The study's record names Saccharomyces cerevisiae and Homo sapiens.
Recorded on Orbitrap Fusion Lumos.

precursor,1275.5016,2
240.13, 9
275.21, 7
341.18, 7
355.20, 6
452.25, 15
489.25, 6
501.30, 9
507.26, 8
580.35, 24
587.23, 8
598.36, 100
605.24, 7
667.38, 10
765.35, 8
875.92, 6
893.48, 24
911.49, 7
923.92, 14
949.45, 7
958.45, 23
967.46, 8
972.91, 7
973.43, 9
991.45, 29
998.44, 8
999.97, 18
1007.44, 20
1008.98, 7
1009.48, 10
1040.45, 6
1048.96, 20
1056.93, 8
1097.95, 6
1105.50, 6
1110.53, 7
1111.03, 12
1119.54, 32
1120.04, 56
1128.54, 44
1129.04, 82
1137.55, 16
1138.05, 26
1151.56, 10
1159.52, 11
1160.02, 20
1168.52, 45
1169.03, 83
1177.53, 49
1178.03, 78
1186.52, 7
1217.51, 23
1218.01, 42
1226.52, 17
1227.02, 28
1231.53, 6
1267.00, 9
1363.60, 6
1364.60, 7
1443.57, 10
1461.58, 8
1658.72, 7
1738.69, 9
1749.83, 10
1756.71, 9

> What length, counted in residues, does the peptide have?
A total of 20 residues.

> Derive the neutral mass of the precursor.
Mass (neutral) 2548.989 Da, computed as (m/z − 1.00728) × 2.

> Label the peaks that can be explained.
240.13 is b2-H2O, 275.21 is y2, 341.18 is b3-H3PO4, 355.20 is internal PKE, 452.25 is internal PPEK, 501.30 is y4, 580.35 is y5-H2O, 598.36 is y5, 605.24 is b5-H3PO4, 667.38 is y6-H3PO4, 765.35 is y6, 893.48 is y8-H3PO4, 991.45 is y8, 1007.44 is y17-H3PO4(2+), 1097.95 is y18-H3PO4(2+), 1151.56 is y10-H3PO4, 1226.52 is precursor-H3PO4(2+), 1227.02 is precursor-H3PO4(2+)+i, 1231.53 is y10-H2O, 1267.00 is precursor-NH3(2+), 1461.58 is b12-H3PO4, 1749.83 is y15-H3PO4

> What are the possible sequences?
{"EKT[Phospho]PS[Phospho]PKEEDEEPES[Phospho]PPEKK": "near certain, 99%"}

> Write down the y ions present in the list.
y2, y4, y5, y6 and y8.

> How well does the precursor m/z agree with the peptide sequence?
The calculated m/z is 1275.5023, so the error is -0.6 ppm.

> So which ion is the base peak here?
m/z 598.36 is labelled y5, which refers to the last 5 residues (PPEKK), charge 1+.